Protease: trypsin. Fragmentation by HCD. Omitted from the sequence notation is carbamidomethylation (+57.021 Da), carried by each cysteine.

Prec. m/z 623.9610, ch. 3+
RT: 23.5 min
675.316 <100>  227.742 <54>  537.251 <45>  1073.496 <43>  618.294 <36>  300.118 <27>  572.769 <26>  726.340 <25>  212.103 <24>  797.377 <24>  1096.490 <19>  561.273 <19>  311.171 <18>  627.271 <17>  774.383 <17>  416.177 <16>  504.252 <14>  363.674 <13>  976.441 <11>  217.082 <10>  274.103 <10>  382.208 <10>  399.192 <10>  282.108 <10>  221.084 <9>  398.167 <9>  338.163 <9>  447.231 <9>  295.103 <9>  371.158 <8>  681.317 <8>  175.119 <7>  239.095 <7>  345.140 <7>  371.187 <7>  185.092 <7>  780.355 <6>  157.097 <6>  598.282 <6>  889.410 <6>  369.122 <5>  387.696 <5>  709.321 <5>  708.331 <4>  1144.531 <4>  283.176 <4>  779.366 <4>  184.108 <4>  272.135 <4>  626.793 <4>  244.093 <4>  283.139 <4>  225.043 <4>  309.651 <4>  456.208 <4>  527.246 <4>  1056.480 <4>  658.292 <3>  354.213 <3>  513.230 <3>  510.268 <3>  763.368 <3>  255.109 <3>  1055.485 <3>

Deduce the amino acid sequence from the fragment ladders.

The precursor appears at m/z 623.9610 with charge 3+; its neutral mass is 1868.861 Da.

Reading from the C-terminal end, the y series starts at water plus a proton (19.018):
y1 175.119: +156.101 = R
y? 447.231: +272.112 = unidentified residues
y? 504.252: +57.021 = G
y? 561.273: +57.021 = G
y? 618.294: +57.021 = G
y? 675.316: +57.022 = G
y? 774.383: +99.067 = V
y? 889.410: +115.027 = D
y? 976.441: +87.031 = S
y? 1073.496: +97.055 = P
y? 1144.531: +71.035 = A
From the last y ion up to MH+: 725.34 = unidentified residues

The b series goes from the N-terminus, and its starting value is a proton (1.007):
b2 217.082: +216.075 = a gap that fits D + T, or E + S (order open)
b3 274.103: +57.021 = G
b4 345.140: +71.037 = A
b5 416.177: +71.037 = A
b6 513.230: +97.053 = P
b7 627.271: +114.041 = N
b8 726.340: +99.069 = V
b9 797.377: +71.037 = A
b? 1096.490: +299.113 = unidentified residues

Sequence with mass gaps: <216.075>GAAPNVAPSDVGGGG<272.112>R.

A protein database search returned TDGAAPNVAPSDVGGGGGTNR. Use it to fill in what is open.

TD weighs 216.075, for the gap of 216.075.
GTN weighs 272.112, for the gap of 272.112.
Total: 1868.861 Da calculated, 1868.861 Da from the precursor.

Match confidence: 0.99
Fragment assignments: internal-VG = 157.10 | y1+ = 175.12 | internal-PN-CO = 184.11 | internal-PS = 185.09 | internal-PN = 212.10 | b2+ = 217.08 | internal-DGA = 244.09 | y2-NH3+ = 272.14 | b3+ = 274.10 | internal-PSD-H2O = 282.11 | internal-APN = 283.14 | internal-PSD = 300.12 | y7++ = 309.65 | internal-PNV = 311.17 | y8++ = 338.16 | b4+ = 345.14 | internal-APSD = 371.16 | internal-APNV = 382.21 | y9++ = 387.70 | b5-H2O+ = 398.17 | b5+ = 416.18 | y4+ = 447.23 | internal-PSDVG = 456.21 | y5+ = 504.25 | b6+ = 513.23 | y12++ = 537.25 | y6+ = 561.27 | y13++ = 572.77 | y7+ = 618.29 | b7+ = 627.27 | y8-NH3+ = 658.29 | y8+ = 675.32 | b8-H2O+ = 708.33 | b8+ = 726.34 | y17++ = 763.37 | y9+ = 774.38 | b9-H2O+ = 779.37 | b9-NH3+ = 780.36 | b9+ = 797.38 | y10+ = 889.41 | y11+ = 976.44 | y12-H2O+ = 1055.49 | y12-H2O+ isotope = 1056.48 | y12+ = 1073.50 | b12+ = 1096.49 | y13+ = 1144.53